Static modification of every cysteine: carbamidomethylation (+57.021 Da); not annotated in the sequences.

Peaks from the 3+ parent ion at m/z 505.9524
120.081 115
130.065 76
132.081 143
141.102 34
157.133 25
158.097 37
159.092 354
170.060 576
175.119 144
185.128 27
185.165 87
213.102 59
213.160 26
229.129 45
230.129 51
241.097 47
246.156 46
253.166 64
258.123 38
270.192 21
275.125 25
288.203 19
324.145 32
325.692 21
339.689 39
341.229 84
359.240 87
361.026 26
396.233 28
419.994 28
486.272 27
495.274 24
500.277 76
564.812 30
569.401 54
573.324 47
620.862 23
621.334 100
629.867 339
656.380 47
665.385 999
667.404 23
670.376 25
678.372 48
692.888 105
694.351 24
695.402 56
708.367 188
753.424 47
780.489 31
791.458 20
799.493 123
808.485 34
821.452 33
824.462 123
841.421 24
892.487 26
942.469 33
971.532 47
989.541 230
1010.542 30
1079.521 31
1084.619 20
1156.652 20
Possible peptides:
1. WALRPALSDFLAR | very high, 99%
Chemical formula: C71H110N20O17 | Calculated monoisotopic mass: 1514.8358 Da | Backbone bonds with an ion: 12 of 12 | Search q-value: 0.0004 | Measured neutral mass: 1514.835 Da | Residues the ladder does not order: none
Matched peaks: 120.081 Imm-F, 157.133 internal AL-CO, 159.092 Imm-W, 175.119 y1, 185.128 internal AL, 229.129 y2-NH3, 230.129 a2, 246.156 y2, 258.123 b2, 270.192 internal LR, 339.689 b6-NH3++, 341.229 y3-H2O, 359.240 y3, 396.233 b7-NH3++, 486.272 y9-H2O++, 495.274 y9++, 500.277 p-NH3+++, 564.812 y10-NH3++, 573.324 y10++, 620.862 y11-H2O++, 621.334 y5, 629.867 y11++, 656.380 y12-H2O++, 665.385 y12++, 667.404 a6, 678.372 b6-NH3, 695.402 b6, 708.367 y6, 780.489 a7, 791.458 b7-NH3, 808.485 b7, 821.452 y7, 892.487 y8, 971.532 y9-H2O, 989.541 y9, 1010.542 b9

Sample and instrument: The proteins were cleaved with trypsin. The mass spectrometer was Orbitrap Fusion.